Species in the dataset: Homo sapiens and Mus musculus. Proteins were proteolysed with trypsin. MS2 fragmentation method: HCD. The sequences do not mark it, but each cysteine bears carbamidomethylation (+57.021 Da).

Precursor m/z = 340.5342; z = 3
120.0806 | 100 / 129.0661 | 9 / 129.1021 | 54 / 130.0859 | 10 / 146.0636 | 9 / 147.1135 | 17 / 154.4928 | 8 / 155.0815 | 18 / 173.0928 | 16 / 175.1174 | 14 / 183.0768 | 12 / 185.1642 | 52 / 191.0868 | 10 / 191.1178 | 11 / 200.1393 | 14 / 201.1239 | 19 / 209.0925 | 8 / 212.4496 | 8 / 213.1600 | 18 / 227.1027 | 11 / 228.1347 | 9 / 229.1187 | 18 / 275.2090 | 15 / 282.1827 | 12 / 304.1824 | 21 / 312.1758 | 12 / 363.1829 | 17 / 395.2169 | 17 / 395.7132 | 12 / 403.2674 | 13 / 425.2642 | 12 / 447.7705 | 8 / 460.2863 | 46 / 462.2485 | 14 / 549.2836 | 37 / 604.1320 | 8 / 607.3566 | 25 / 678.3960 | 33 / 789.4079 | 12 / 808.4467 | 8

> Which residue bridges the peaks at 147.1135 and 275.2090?
A residue mass of 128.0950, that of lysine (K), matches the observed gap of 128.0955.

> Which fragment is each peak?
imm. F 120.0806
internal GA 129.0661
y1-H2O+ 129.1021
y1-NH3+ 130.0859
y1+ 147.1135
a2+ 185.1642
internal AK 200.1393
internal VE-CO 201.1239
b2+ 213.1600
internal VE 229.1187
y2+ 275.2090
y6++ 304.1824
y8-H2O++ 395.2169
y8-NH3++ 395.7132
y4+ 403.2674
y5+ 460.2863
y6+ 607.3566
y7+ 678.3960

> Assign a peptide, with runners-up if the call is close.
LVEAFGGAKK
Conf.: confident
Other contenders: none